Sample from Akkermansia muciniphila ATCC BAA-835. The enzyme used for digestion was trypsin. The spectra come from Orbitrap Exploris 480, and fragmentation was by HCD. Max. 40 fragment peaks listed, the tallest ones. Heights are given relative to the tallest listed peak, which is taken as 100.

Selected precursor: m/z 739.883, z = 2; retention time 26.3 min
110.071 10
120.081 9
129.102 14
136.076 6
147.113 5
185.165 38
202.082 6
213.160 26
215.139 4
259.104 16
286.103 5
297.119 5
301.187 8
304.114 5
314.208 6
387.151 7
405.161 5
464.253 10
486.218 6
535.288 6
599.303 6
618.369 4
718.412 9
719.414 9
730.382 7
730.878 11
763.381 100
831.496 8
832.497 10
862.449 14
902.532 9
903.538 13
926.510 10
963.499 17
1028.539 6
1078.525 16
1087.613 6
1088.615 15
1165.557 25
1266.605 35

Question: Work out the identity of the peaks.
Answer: 147.113 y_1+ +K, 301.187 y_3+ +GP, 464.253 y_4+ +Y, 535.288 y_5+ +A, 763.381 y_7+ +PM, 862.449 y_8+ +V, 963.499 y_9+ +T, 1078.525 y_10+ +D, 1165.557 y_11+ +S, 1266.605 y_12+ +T, 213.160 b_2+ +VL, 314.208 b_3+ +T, 129.102 y_1-H2O+, 599.303 b_6-H2O+, 185.165 a_2+, 730.878 parent-H2O++, 215.139 internal LT, 286.103 internal TSD-H2O, 304.114 internal TSD, 405.161 internal TSDT, 136.076 imm(Y)

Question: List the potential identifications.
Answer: VLTSDTVPMAYGPK 99%

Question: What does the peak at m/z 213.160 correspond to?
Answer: m/z 213.160 is assigned as b_2+, that is, the first 2 residues (VL), charge 1+.